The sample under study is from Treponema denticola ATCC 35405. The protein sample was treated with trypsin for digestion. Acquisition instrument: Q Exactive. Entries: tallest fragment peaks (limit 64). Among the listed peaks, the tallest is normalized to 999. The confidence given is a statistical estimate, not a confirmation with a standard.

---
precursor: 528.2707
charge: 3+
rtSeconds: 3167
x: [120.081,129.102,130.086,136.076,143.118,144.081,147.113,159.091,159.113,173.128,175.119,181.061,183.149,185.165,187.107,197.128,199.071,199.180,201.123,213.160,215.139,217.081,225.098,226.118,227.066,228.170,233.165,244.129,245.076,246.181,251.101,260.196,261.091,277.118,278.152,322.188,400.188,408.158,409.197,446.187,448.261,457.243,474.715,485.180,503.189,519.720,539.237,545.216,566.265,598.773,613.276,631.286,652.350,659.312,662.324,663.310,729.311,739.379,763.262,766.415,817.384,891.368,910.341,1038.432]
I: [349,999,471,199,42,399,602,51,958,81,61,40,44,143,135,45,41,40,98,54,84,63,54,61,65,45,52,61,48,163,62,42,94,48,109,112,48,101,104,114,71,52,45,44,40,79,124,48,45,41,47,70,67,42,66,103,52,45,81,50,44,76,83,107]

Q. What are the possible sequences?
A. SVKDYSHMEFIVK (0.99)

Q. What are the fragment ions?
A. y1 = 147.113, y2 = 246.181, y6 = 766.415, b2 = 187.107, b7 = 817.384, b7²⁺ = 409.197, b8²⁺ = 474.715, b9²⁺ = 539.237, y1-H2O = 129.102, y1-NH3 = 130.086, y2-H2O = 228.170, y12-H2O²⁺ = 739.379, b7-H2O²⁺ = 400.188, a2 = 159.113, internal IV-CO = 185.165, internal IV = 213.160, internal SH = 225.098, internal KD = 244.129, internal YS = 251.101, internal ME = 261.091, internal EF = 277.118, internal MEF = 408.158, internal SHME = 485.180, internal DYSH = 503.189, internal HMEF = 545.216, imm F = 120.081, imm Y = 136.076

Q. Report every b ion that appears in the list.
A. b2, b7, b8 and b9.

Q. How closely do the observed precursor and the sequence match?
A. We calculate m/z 528.2693, so the error is +2.6 ppm.

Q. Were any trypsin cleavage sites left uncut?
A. After K3; 1 in total.

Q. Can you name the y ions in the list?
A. y1, y2 and y6.